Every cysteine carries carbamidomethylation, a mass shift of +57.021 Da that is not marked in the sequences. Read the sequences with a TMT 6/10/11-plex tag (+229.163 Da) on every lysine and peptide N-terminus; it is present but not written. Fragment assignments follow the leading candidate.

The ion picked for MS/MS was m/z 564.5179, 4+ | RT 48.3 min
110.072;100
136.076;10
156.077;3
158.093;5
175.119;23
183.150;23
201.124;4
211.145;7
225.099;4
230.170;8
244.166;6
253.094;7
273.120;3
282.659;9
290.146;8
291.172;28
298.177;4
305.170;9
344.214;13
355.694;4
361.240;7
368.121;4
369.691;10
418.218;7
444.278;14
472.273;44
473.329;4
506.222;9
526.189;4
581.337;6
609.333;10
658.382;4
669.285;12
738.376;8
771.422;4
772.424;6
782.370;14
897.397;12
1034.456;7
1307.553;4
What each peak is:
ion	m/z
y1	175.119
y2	290.146
y4	506.222
y5	669.285
y6	782.370
y7	897.397
y8	1034.456
y11	1307.553
b1	344.214
b2	472.273
b3	609.333
b3^2+	305.170
b4	738.376
b4^2+	369.691
b5^2+	418.218
y1-NH3	158.093
y2-NH3	273.120
a2	444.278
a3	581.337
internal PI-CO	183.150
internal IS	201.124
internal PI	211.145
internal DH-CO	225.099
internal DH	253.094
internal PIS	298.177
internal DHD	368.121
immonium H	110.072
immonium Y	136.076
intact tag	230.170
Ranked matches:
#1 NQHEPISADHDLYSEDR - 99%
Theoretical neutral mass: 2254.0453 Da | Error: -1.3 ppm | Intensity explained: 83% | Precursor neutral mass: 2254.042 Da

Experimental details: Species of origin: Drosophila melanogaster. Conditions of this sample: extract: iPOND streptavidin pull-down of EdU-labelled nascent chromatin; multiplexed conditions: EdU pulse and thymidine chase replicates. The peptides come from proteins digested with trypsin. The data were collected using HCD fragmentation.